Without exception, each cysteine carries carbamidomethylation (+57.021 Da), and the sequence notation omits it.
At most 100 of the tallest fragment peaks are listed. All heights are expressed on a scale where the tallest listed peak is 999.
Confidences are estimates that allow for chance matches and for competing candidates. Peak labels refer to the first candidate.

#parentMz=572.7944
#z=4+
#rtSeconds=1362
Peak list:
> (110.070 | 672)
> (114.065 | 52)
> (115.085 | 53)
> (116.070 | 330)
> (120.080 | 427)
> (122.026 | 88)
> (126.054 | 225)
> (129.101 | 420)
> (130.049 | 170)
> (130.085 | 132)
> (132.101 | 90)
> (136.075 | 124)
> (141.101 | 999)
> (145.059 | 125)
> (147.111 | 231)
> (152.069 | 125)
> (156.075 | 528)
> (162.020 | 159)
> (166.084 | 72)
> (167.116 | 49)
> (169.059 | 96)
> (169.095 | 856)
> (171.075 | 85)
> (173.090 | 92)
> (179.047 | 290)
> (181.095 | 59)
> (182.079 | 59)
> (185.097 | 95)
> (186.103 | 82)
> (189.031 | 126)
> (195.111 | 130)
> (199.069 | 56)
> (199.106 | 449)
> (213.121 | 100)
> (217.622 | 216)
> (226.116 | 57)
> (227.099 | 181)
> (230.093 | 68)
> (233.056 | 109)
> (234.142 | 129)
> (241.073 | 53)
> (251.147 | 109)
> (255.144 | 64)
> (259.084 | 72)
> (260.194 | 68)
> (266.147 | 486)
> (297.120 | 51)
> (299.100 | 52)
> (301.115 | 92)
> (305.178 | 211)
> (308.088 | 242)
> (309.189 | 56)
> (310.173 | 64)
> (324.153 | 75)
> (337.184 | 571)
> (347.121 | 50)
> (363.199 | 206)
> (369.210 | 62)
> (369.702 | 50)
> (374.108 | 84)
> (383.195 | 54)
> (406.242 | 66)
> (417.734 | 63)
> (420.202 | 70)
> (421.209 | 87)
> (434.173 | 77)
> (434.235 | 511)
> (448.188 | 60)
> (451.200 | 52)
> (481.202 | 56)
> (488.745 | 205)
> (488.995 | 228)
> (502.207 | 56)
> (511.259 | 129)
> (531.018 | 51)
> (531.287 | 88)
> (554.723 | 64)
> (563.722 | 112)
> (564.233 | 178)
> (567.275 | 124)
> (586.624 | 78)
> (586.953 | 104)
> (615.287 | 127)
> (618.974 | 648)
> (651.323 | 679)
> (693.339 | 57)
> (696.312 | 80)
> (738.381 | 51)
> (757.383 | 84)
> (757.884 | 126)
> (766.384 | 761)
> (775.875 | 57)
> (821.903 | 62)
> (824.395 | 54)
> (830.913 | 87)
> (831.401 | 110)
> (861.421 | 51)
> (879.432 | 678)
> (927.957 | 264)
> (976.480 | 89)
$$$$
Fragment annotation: y1 +K at 147.111; y2 +S at 234.142; y3 +A at 305.178; y4 +D at 420.202; y5 +F at 567.275; y6 +E at 696.312; y13^2 at 766.384; y13^3 at 511.259; y15^2 +PE at 879.432; y15^3 at 586.624; y16^2 +P at 927.957; y16^3 at 618.974; y17^2 +P at 976.480; y17^3 at 651.323; b2 +PA at 169.095; b3 +P at 266.147; b4 +A at 337.184; b5 +P at 434.235; b6 +P at 531.287; b8 +PE at 757.383; y1-H2O at 129.101; y1-NH3 at 130.085; y14-H2O^2 at 821.903; b14-H2O^2 at 738.381; a2 at 141.101; a4 at 309.189; a5 at 406.242; internal-PP-CO at 167.116; internal-PP at 195.111; internal-PE-CO at 199.106; internal-PE at 227.099; internal-PPE at 324.153; internal-PAPP at 363.199; F immonium at 120.080; y15^3 13C at 586.953
Candidate: PAPAPPPEPERPKEVEFDASK
Conf.: 99%
Other candidates: none close
Formula: C103H158N26O33; Taxon: Homo sapiens; Observed mass: 2287.148 Da

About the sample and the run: Derived from Homo sapiens. Conditions of this sample: material: urine; clinical group: healthy; extract: endogenous peptide fraction (ultrafiltrate); fraction: fraction 7-9; method: LC-MS/MS, Q Exactive. Ions fragmented via HCD.